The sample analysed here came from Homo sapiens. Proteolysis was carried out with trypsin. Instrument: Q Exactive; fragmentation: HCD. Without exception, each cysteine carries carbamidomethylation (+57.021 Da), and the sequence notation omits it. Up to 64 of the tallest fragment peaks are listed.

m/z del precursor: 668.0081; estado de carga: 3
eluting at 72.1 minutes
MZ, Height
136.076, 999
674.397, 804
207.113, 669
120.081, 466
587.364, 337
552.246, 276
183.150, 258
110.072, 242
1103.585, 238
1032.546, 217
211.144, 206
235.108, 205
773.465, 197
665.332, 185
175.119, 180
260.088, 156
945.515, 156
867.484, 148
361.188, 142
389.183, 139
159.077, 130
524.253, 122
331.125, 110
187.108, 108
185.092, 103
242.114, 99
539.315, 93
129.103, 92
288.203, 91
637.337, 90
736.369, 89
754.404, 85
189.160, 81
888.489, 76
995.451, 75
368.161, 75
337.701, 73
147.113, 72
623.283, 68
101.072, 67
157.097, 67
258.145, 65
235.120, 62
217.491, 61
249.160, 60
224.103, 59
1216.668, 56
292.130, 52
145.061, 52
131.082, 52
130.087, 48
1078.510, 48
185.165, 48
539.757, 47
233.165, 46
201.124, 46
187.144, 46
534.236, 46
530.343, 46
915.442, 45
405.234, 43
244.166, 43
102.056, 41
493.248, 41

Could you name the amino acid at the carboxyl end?
That is arginine (R).

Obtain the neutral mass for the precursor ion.
First m/z − 1.00728, then × 3: 2001.002 Da.

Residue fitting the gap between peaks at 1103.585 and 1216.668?
The spacing of 113.083 matches leucine or isoleucine (L/I), whose residue mass is 113.084.

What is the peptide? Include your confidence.
YAPSGFYIASGDVSGK[GG]LR
Estimated confidence: 99%
Runners-up: none

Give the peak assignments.
120.081 imm. F, 131.082 internal AS-CO, 136.076 imm. Y, 145.061 internal SG, 157.097 internal PS-CO, 159.077 internal AS, 175.119 y_1, 185.092 internal PS, 187.108 internal VS, 207.113 a_2, 224.103 internal PSG-H2O, 235.108 b_2, 242.114 internal PSG, 260.088 internal SGD, 288.203 y_2, 292.130 internal SGF, 331.125 internal ASGD, 337.701 y_5++, 368.161 internal GFY, 389.183 internal PSGF, 530.343 y_3, 552.246 internal PSGFY, 587.364 y_4, 623.283 b_6, 665.332 internal PSGFYI, 674.397 y_5, 773.465 y_6, 888.489 y_7, 945.515 y_8, 1032.546 y_9, 1103.585 y_10, 1216.668 y_11